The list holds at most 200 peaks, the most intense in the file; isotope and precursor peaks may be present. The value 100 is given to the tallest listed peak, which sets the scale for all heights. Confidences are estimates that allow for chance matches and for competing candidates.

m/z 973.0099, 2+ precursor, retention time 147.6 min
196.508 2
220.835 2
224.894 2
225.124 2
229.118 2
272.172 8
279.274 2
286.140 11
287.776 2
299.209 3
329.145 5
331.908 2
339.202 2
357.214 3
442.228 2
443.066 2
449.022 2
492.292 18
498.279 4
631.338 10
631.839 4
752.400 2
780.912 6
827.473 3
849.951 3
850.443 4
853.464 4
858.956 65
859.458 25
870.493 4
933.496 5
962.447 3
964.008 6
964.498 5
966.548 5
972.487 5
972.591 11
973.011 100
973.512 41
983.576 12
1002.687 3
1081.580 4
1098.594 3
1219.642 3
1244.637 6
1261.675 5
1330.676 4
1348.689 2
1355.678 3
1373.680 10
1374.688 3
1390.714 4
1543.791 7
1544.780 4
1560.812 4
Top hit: LDGVGIEYDINQISRPR (99%)
Formula: C84H137N25O28
Theoretical neutral mass: 1944.0065 Da
Bond coverage: 10 of 16
Specificity: one end was not made by the enzyme
Order not fixed by the main ion series: L1-D2, N11-R15, P16-R17
Fragment assignments: 229.12 b2 | 272.17 y2 | 286.14 b3 | 329.15 internal DGVG | 442.23 b5 | 492.29 y8++ | 498.28 y4-NH3 | 631.34 y10++ | 631.84 y10++ 13C | 752.40 y12++ | 780.91 y13++ | 849.95 y15-H2O++ | 850.44 y15-NH3++ | 853.46 y7-NH3 | 858.96 y15++ | 859.46 y15++ 13C | 870.49 y7 | 962.45 b9 | 964.01 parent-H2O++ | 966.55 y8-NH3 | 973.01 parent++ | 973.51 parent++ 13C | 983.58 y8 | 1081.58 y9-NH3 | 1098.59 y9 | 1244.64 y10-NH3 | 1261.68 y10 | 1373.68 y11-NH3 | 1374.69 y11-NH3 13C | 1390.71 y11 | 1543.79 y13-NH3 | 1560.81 y13

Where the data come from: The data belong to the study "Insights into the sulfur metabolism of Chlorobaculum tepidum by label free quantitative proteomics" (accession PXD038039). Taxon: Chlorobaculum tepidum TLS. Conditions of this sample: material: whole cell lysate; time: 20 hours post incubation. Enzymatic digestion was performed using trypsin. Peptide fragmentation: HCD.